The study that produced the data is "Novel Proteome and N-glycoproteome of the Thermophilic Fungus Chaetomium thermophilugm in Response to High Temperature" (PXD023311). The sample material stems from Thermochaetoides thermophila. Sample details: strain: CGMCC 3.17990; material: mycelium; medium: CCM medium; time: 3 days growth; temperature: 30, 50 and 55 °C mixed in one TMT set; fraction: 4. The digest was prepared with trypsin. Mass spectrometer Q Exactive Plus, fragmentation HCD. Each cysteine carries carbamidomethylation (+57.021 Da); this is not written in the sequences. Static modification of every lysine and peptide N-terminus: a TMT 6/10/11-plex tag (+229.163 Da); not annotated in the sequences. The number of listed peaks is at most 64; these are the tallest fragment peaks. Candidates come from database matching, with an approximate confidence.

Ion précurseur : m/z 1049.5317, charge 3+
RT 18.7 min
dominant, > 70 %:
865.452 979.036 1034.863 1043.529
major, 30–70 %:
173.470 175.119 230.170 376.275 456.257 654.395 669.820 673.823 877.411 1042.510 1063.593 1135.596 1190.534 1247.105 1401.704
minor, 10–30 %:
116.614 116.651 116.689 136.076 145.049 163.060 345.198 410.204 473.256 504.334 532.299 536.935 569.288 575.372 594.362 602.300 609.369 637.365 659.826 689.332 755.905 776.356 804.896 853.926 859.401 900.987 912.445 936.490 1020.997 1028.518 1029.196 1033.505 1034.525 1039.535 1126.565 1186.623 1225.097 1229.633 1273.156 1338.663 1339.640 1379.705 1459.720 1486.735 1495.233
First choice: DGAESSTPTDRPPVQGTGTPPTNPPVSVR (90%)
PTMs: only the fixed ones
Chemical formula: C130[13C]4H217N38[15N]O48
Precursor mass error: -3.5 ppm
Bond coverage: 11 of 28
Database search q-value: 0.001
From protein: Cytochrome b561 domain-containing protein (CTHT_0026070, G0S6A6)
Residues: 691-719
Precursor neutral mass: 3145.573 Da
Ions assigned:
ion	m/z
y19++	979.036
parent-H2O+++	1043.529
y10	1063.593
b23++	1247.105
b19++	1042.510
b11++	673.823
y22++	1135.596
y28++	1401.704
b7	877.411
y1	175.119
intact tag	230.170
y6	654.395
b10	1190.534
b1	345.198
b4	602.300
y6-NH3	637.365
y18++	900.987
y25++	1273.156
b6	776.356
b3	473.256
internal PPTN	410.204
b5	689.332
b28++	1486.735
b7-H2O	859.401
b19-H2O++	1033.505
y10++	532.299
y24++	1229.633